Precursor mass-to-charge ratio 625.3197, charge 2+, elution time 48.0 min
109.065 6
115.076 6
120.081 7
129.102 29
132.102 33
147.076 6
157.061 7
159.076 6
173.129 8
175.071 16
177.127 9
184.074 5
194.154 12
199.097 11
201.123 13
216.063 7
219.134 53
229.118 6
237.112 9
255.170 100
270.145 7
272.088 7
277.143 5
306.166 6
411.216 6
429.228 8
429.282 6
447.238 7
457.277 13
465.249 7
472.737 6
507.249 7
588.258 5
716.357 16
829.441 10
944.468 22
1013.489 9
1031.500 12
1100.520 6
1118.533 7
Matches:
1. ASKGLGSDLDSSL | 99%
Molecular formula: C51H88N14O22
Monoisotopic mass: 1248.6198 Da
Mass error: +4.1 ppm
Matched intensity: 51%
Backbone bonds with an ion: 7 of 12
Source protein: Clathrin coat assembly protein AP180 (Snap91, Q61548)
Neutral mass: 1248.625 Da
Residues whose order the peaks leave open: A1-S2, K3-L5, G6-D8
Ion assignments:
ion	m/z
y1	132.102
int. SS-CO	147.076
int. SS-H2O	157.061
b2	159.076
int. SS	175.071
y2-H2O	201.123
y2	219.134
int. DL	229.118
b3-NH3	270.145
y3	306.166
a5	429.282
b5	457.277
b10^2	472.737
b11-H2O^2	507.249
b8	716.357
b9	829.441
b10	944.468
b11-H2O	1013.489
b11	1031.500
b12-H2O	1100.520
b12	1118.533

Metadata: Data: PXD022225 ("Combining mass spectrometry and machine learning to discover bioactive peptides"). Organism of origin: Mus musculus. Peptides analyzed as is, no protease digest. Fragmentation | HCD.